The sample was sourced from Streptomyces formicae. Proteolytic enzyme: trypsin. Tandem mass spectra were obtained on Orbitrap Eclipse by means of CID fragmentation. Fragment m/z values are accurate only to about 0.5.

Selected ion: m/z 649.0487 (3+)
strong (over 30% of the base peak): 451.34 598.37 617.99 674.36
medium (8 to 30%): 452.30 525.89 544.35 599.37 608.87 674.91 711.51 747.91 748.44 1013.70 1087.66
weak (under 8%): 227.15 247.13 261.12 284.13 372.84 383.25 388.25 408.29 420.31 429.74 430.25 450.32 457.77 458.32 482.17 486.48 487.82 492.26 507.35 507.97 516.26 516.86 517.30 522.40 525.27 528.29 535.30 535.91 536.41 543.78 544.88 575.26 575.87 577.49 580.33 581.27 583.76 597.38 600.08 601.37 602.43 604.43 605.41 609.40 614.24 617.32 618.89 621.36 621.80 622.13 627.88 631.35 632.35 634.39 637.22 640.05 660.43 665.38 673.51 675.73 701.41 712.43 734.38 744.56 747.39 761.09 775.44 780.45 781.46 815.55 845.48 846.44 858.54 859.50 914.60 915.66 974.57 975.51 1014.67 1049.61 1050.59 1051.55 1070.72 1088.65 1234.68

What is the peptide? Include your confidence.
[TMTpro]-LLAAADDLM[Oxidation]LFK[TMTpro], high, 99%

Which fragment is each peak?
- 451.34: y1
- 452.30: y1 iso1
- 487.82: b7++
- 598.37: y2
- 599.37: y2 iso1
- 602.43: b3
- 608.87: b9-H2O++
- 617.99: b9++
- 673.51: b4
- 674.36: b10++
- 711.51: y3
- 712.43: y3 iso1
- 744.56: b5
- 747.91: b11++
- 858.54: y4
- 974.57: b7
- 975.51: b7 iso1
- 1087.66: b8
- 1088.65: b8 iso1

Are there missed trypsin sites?
None.